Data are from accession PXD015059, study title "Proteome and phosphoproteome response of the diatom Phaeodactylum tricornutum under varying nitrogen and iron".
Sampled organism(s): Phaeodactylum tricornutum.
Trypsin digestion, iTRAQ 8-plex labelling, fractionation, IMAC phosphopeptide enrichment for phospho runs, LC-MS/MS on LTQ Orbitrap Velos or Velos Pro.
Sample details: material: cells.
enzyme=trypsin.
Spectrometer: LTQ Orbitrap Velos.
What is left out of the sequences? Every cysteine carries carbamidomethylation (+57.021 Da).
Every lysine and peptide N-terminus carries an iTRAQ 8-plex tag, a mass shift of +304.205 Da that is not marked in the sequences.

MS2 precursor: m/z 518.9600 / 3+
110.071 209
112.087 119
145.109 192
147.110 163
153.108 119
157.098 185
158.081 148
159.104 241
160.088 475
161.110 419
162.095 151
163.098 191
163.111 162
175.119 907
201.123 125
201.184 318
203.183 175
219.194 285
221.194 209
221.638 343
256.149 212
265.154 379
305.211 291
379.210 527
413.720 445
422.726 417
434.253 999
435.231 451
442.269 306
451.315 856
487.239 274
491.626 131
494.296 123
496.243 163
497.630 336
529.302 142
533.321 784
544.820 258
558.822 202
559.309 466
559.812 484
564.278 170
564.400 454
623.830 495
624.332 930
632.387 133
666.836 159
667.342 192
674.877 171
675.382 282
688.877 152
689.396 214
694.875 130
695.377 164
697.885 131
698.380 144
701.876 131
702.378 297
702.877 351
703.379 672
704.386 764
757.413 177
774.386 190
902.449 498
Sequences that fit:
1. HSLDSM(ox)LK	0.99
Molecular formula: C53[13C]14H115N17[15N]2O20S
Error: -7.4 ppm
Bond coverage: 6 of 7
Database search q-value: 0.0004
Source protein: porphobilinogen synthase (PTTT1_LOCUS27503, A0A8J9X5R7)
Residues whose order the peaks leave open: L3-D4
Explained peaks: y1 451.315, y2 564.400, b1 442.269, b1²⁺ 221.638, b2 529.302, b2²⁺ 265.154, b4 757.413, b4²⁺ 379.210, b5²⁺ 422.726, b6²⁺ 496.243, b2-H2O²⁺ 256.149, b5-H2O²⁺ 413.720, b6-H2O²⁺ 487.239, parent-CH4SO³⁺ 497.630, imm(H) 110.071, whole tag 305.211